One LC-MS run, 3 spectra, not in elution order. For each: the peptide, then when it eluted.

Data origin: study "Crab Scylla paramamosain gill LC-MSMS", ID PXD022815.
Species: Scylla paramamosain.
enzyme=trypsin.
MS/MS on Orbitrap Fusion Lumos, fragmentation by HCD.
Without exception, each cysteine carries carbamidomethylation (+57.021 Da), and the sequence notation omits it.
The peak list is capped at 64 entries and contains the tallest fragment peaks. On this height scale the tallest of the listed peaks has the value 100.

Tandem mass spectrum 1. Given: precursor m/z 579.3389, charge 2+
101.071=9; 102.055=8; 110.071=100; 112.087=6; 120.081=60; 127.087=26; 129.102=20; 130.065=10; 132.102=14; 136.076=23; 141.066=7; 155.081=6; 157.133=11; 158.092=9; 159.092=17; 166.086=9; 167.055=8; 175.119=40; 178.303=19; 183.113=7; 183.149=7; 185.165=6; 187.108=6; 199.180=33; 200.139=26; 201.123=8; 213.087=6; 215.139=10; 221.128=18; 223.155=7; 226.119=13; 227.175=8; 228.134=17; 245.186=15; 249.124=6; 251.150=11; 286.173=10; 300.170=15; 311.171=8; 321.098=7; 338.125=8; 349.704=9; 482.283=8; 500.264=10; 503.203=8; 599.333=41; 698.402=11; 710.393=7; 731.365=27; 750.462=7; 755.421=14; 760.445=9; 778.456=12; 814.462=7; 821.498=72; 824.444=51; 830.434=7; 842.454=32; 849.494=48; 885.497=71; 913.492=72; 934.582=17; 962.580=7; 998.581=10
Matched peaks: 132.102 -> y1; 245.186 -> y2; 500.264 -> b4; 599.333 -> b5; 300.170 -> b5++; 698.402 -> b6; 349.704 -> b6++; 755.421 -> b7; 842.454 -> b8; 913.492 -> b9; 227.175 -> y2-H2O; 778.456 -> b8-CH4SO; 824.444 -> b8-H2O; 849.494 -> b9-CH4SO; 962.580 -> b10-CH4SO; 814.462 -> a8; 885.497 -> a9; 112.087 -> imm. R-NH3
Hits: {"RPM(ox)VVVGSALL": 0.98}
Eluted at 38.1 min

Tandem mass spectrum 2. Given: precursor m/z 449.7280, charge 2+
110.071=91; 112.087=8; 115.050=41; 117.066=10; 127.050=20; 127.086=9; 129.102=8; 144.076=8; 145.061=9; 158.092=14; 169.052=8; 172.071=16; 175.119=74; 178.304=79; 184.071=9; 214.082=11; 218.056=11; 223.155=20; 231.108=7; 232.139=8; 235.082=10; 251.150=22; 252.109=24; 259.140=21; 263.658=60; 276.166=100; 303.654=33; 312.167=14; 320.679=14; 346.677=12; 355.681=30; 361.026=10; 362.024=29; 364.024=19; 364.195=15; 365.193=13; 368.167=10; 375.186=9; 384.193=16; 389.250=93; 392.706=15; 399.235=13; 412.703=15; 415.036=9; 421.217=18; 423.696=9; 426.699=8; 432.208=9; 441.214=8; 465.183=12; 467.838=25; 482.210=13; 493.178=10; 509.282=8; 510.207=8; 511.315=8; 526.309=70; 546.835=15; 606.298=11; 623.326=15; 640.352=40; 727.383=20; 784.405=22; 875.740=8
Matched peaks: 175.119 -> y1; 276.166 -> y2; 389.250 -> y3; 526.309 -> y4; 263.658 -> y4++; 640.352 -> y5; 320.679 -> y5++; 727.383 -> y6; 364.195 -> y6++; 784.405 -> y7; 392.706 -> y7++; 421.217 -> y8++; 115.050 -> b2; 172.071 -> b3; 510.207 -> b6; 158.092 -> y1-NH3; 259.140 -> y2-NH3; 509.282 -> y4-NH3; 623.326 -> y5-NH3; 312.167 -> y5-NH3++; 355.681 -> y6-NH3++; 384.193 -> y7-NH3++; 412.703 -> y8-NH3++; 493.178 -> b6-NH3; 144.076 -> a3; 482.210 -> a6; 441.214 -> precursor-NH3++; 117.066 -> int. GS-CO; 127.050 -> int. GS-H2O; 145.061 -> int. GS; 223.155 -> int. HI-CO; 251.150 -> int. HI; 252.109 -> int. NH; 365.193 -> int. NHI; 110.071 -> imm. H; 112.087 -> imm. R-NH3
Hits: {"GGGSNHITR": 0.99}
Eluted at 12.9 min

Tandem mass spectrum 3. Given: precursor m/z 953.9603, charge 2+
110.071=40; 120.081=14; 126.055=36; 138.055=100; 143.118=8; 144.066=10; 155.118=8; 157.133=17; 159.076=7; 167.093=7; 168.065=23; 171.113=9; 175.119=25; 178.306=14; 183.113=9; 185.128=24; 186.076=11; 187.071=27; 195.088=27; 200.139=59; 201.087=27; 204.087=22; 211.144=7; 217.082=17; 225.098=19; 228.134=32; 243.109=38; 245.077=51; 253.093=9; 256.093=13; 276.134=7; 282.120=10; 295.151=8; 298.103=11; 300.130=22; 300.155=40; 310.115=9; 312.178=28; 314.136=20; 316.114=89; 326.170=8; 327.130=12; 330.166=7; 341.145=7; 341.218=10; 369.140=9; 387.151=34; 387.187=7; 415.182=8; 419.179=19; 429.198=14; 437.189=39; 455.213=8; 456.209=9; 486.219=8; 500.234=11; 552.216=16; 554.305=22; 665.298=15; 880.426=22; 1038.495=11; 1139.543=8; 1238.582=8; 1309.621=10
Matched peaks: 243.109 -> y2; 300.130 -> y3; 437.189 -> y4; 552.216 -> y5; 665.298 -> y6; 185.128 -> b2; 300.155 -> b3; 429.198 -> b4; 500.234 -> b5; 225.098 -> y2-H2O; 282.120 -> y3-H2O; 419.179 -> y4-H2O; 157.133 -> a2; 298.103 -> int. ADE-H2O; 310.115 -> int. DHG; 316.114 -> int. ADE; 330.166 -> int. SEL; 387.151 -> int. ADEA; 387.187 -> int. GSEL; 415.182 -> int. DEAV; 110.071 -> imm. H
Hits: {"LADEAVASGSELVLDHGHS": 0.99}
Eluted at 35.3 min